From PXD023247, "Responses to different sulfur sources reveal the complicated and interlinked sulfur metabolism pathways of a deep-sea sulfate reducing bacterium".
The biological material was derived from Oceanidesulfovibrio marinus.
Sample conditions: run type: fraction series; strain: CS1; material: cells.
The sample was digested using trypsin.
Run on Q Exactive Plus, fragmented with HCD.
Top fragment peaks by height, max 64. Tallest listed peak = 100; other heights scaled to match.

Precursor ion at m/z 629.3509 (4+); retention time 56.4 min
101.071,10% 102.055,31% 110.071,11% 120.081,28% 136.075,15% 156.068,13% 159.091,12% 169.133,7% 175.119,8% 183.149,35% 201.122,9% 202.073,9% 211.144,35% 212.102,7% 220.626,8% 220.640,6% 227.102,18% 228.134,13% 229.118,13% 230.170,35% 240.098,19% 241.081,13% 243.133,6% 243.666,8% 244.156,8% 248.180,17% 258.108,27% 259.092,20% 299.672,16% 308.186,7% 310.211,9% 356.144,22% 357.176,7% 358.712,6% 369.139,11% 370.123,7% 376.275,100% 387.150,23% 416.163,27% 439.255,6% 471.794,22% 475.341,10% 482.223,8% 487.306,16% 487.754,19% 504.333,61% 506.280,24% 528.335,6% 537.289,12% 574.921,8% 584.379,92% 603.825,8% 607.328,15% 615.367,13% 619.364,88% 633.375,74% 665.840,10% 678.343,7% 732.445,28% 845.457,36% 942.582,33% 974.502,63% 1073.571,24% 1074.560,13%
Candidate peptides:
#1 (+229.16)-FELPEEVQEELPLVEQK(+229.16): 99%
Modifications: a TMT 6/10/11-plex tag on the N-terminus and a TMT 6/10/11-plex tag on K17
Error: +3.0 ppm
Share of listed intensity explained: 72%
Bonds covered: 11 of 16
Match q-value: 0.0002
Neutral mass: 2513.374 Da
Fragment ions:
- imm(Q), 101.071
- imm(E), 102.055
- imm(F), 120.081
- int(LP-CO), 183.149
- int(EV-CO), 201.122
- int(LP), 211.144
- int(PE), 227.102
- int(VQ), 228.134
- int(EV), 229.118
- whole tag, 230.170
- int(QE-H2O), 240.098
- int(EE-H2O), 241.081
- int(EL), 243.133
- y2-NH3^2, 244.156
- int(QE), 258.108
- int(EE), 259.092
- y3-H2O^2, 308.186
- int(PLV), 310.211
- int(PEE), 356.144
- int(EVQ), 357.176
- int(QEE-H2O), 369.139
- y1, 376.275
- int(QEE), 387.150
- int(PLVE), 439.255
- y6^2, 471.794
- y2-NH3, 487.306
- y2, 504.333
- b2, 506.280
- y7^2, 528.335
- y3-H2O, 615.367
- b3, 619.364
- y3, 633.375
- y4, 732.445
- b5, 845.457
- y6, 942.582
- b6, 974.502
- b7, 1073.571